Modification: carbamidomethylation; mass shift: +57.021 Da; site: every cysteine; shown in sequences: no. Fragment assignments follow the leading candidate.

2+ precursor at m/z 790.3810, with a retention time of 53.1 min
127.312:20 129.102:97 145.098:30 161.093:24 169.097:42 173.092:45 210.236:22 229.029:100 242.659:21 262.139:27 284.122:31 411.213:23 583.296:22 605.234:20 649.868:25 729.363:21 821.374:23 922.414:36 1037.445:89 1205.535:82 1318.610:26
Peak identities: {"y2 +AA": 161.093, "y3 +T": 262.139, "b7": 821.374, "b8 +T": 922.414, "b9 +D": 1037.445, "b11 +PA": 1205.535, "b12 +I": 1318.610, "int. DPA": 284.122}
Assignment: KM[+15.9949]SESLETDPAITAA
Probability correct: 90%
Alternatives: none
Calculated monoisotopic mass: 1578.7447 Da
Precursor mass error: +1.7 ppm
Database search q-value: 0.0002
Protein match: Ras-related protein Rab-3C (RAB3C, Q96E17)
Protein's organism: Homo sapiens
Precursor neutral mass: 1578.747 Da
Order taken from the database: K1-E7, P10-A11

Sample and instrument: The origin of the sample is Homo sapiens. Recorded for this sample: material: frontal cortex; clinical group: Alzheimer's disease. The enzyme used for digestion was Lys-N. The measurements used Orbitrap Eclipse as the mass spectrometer and HCD for fragmentation.